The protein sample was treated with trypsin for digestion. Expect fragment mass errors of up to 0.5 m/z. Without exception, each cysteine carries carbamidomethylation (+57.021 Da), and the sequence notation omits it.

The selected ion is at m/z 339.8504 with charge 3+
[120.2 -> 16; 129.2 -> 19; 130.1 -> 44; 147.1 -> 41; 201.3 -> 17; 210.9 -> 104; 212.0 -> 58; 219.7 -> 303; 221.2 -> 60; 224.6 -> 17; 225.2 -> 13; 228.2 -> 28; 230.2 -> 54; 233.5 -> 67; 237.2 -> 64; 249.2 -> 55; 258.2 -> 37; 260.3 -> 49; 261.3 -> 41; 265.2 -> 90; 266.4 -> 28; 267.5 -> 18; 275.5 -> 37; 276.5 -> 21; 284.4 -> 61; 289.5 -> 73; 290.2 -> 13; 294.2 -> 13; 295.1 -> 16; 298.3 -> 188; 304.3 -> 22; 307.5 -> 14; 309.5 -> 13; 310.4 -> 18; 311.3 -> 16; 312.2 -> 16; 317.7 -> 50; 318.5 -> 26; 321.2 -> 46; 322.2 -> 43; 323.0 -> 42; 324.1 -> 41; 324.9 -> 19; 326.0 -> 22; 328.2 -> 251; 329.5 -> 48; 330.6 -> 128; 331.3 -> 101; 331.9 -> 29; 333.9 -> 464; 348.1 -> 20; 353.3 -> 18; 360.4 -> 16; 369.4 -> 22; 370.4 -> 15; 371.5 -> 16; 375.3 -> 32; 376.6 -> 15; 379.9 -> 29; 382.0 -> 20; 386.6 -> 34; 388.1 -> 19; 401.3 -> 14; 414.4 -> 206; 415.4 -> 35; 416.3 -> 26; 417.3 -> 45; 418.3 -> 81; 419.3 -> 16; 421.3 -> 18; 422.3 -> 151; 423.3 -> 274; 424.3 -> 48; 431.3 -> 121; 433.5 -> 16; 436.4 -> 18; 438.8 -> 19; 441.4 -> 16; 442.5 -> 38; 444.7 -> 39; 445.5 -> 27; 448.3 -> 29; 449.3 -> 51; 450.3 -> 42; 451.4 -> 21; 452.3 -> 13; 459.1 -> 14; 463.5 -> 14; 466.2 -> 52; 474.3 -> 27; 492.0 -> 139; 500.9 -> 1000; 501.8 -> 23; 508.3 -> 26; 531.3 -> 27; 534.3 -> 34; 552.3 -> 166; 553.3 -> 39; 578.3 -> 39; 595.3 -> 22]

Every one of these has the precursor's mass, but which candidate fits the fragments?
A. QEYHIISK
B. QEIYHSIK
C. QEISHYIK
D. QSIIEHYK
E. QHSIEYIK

Selected: E, QHSIEYIK. Series b and y, matched ions: 6 for A, 10 for B, 13 for C, 8 for D and 17 for E.

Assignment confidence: very likely, 95%
Explained peaks: 147.1 y(1)+, 423.3 y(3)+, 552.3 y(4)+, 466.2 b(4)+, 595.3 b(5)+, 298.3 b(5)++, 424.3 y(3)+ iso1, 553.3 y(4)+ iso1